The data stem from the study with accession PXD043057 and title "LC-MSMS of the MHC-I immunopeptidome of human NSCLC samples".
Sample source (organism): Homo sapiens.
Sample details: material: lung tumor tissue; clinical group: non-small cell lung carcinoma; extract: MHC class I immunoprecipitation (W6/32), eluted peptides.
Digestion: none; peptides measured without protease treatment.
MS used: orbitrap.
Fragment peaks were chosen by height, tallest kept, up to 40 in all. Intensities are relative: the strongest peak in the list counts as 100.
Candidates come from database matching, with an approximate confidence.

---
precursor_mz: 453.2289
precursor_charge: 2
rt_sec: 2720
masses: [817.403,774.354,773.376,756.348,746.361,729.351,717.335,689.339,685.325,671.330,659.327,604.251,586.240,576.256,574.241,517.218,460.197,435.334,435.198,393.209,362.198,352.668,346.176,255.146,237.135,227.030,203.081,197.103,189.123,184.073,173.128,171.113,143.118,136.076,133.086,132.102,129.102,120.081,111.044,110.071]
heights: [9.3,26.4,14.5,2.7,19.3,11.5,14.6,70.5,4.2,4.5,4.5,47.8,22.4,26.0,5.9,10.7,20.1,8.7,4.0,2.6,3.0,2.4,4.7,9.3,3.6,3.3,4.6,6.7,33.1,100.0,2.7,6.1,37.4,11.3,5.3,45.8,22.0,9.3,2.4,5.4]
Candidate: GRMDGSLGL
ID confidence: 99%
Modified residues: none; Monoisotopic mass: 904.4437 Da; Error: -0.4 ppm; Bonds covered: 5 of 8; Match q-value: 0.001; Protein match: Probable E3 ubiquitin-protein ligase HERC1 (HERC1, Q15751); Location: 3553-3561; Neutral mass: 904.443 Da; Residues whose order the peaks leave open: G1-D4
Matched peaks:
689.34,a7
604.25,b6
132.10,y1
189.12,y2
774.35,b8
576.26,a6
586.24,b6-H2O
460.20,b4
746.36,a8
717.34,b7
517.22,b5
197.10,b2-NH3
171.11,y2-H2O
756.35,b8-H2O